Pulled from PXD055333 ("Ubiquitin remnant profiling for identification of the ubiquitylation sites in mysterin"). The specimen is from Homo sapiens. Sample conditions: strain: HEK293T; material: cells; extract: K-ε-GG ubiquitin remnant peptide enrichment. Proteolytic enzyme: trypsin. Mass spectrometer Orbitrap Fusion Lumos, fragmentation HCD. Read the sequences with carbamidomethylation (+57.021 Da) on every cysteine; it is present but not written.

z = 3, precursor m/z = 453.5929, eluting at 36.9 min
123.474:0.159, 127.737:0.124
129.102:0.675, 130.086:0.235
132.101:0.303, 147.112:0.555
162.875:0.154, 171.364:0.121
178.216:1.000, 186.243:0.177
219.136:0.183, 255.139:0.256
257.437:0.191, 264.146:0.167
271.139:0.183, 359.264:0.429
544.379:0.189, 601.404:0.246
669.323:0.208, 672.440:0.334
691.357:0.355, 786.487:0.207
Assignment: EKESVNAK(gg)VLK
Certainty: 0.99
Also possible: nothing close
Monoisotopic mass: 1357.7565 Da | Matched intensity: 45% | Bonds covered: 5 of 10 | Organism: Homo sapiens | Precursor neutral mass: 1357.757 Da | Residues the ladder does not order: E1-V5, V9-L10
Identified fragments:
129.102 y1-H2O
130.086 y1-NH3
147.112 y1
359.264 y3
601.404 y4
669.323 b6-H2O
672.440 y5
786.487 y6